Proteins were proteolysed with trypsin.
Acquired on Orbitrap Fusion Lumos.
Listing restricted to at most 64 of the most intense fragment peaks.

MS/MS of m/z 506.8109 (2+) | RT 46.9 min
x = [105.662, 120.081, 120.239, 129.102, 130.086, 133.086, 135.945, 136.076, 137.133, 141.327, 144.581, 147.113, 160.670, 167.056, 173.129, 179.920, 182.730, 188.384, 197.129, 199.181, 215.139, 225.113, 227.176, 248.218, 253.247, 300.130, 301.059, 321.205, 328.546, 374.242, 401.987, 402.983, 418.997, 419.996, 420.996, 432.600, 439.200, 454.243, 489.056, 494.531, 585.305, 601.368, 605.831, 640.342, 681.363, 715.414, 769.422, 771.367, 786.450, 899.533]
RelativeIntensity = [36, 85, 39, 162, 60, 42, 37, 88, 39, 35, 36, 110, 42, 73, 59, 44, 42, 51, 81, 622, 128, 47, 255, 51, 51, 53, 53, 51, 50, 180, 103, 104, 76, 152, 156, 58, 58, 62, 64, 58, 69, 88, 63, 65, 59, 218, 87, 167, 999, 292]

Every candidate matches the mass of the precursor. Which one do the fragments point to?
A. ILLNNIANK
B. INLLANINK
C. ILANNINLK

Option C: ILANNINLK. Matched b and y ions stand at 4 for A, 3 for B and 7 for C.

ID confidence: 99%
Identified fragments: 147.113 y1; 374.242 y3; 601.368 y5; 715.414 y6; 786.450 y7; 899.533 y8; 227.176 b2; 129.102 y1-18; 130.086 y1-17; 769.422 y7-17; 199.181 a2; 300.130 ANN internal